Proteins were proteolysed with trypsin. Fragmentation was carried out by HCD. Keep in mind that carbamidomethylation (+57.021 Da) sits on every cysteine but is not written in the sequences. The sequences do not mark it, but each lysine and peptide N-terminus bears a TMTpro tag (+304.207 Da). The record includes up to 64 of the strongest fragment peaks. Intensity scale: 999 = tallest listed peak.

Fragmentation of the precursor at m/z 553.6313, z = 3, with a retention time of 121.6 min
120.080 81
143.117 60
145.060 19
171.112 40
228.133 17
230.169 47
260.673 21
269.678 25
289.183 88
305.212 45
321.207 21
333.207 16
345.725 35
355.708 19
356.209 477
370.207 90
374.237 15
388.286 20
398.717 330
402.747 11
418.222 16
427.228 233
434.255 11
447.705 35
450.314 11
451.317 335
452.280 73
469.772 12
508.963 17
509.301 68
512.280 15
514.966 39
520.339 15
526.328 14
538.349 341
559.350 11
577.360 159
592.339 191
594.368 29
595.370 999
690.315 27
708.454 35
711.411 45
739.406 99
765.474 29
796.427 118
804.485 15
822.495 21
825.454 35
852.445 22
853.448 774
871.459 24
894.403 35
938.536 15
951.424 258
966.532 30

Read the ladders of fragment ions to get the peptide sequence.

Precursor (3+) at m/z 553.6313: neutral mass 1657.872 Da.

Start at 19.018 (water plus a proton) and follow the y series from the C-terminus:
y1 451.317: +432.299 = K(+304.21)
y2 538.349: +87.032 = S
y3 595.370: +57.021 = G
y4 708.454: +113.084 = L/I
y5 765.474: +57.020 = G
y6 822.495: +57.021 = G
Delta (MH+ - last y): 836.38 = an unresolved gap

The b ions, taken from the N-terminus, build up from a proton (1.007):
b1 452.280: +451.273 = F with the terminal +304.21
b2 509.301: +57.021 = G
b3 690.315: +181.014 = T(+79.97)
b5 894.403: +204.088 = a gap that could be F + G
b6 951.424: +57.021 = G

The complement of y 822.495 lies 147.08 from b 690.315: F

The peptide FGT[Phospho]FGGLGSK is the match, with a theoretical mass of 1657.873 Da. The ladders do not distinguish L from I.

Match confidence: very high, 99%
Matched peaks: imm. F at 120.080 | int. GL-CO at 143.117 | int. GS at 145.060 | int. GL at 171.112 | int. GGL at 228.133 | y2-H2O²⁺ at 260.673 | y2²⁺ at 269.678 | y3-H2O²⁺ at 289.183 | cleaved tag at 305.212 | y4-H2O²⁺ at 345.725 | y5-H2O²⁺ at 374.237 | y6-H2O²⁺ at 402.747 | y1 at 451.317 | b1 at 452.280 | b2 at 509.301 | y2-H2O at 520.339 | y2 at 538.349 | y3-H2O at 577.360 | b3-H3PO4 at 592.339 | y3 at 595.370 | b3 at 690.315 | y4 at 708.454 | b4-H3PO4 at 739.406 | y5 at 765.474 | b5-H3PO4 at 796.427 | y6-H2O at 804.485 | y6 at 822.495 | b6-H3PO4 at 853.448 | b5 at 894.403 | b6 at 951.424 | b7-H3PO4 at 966.532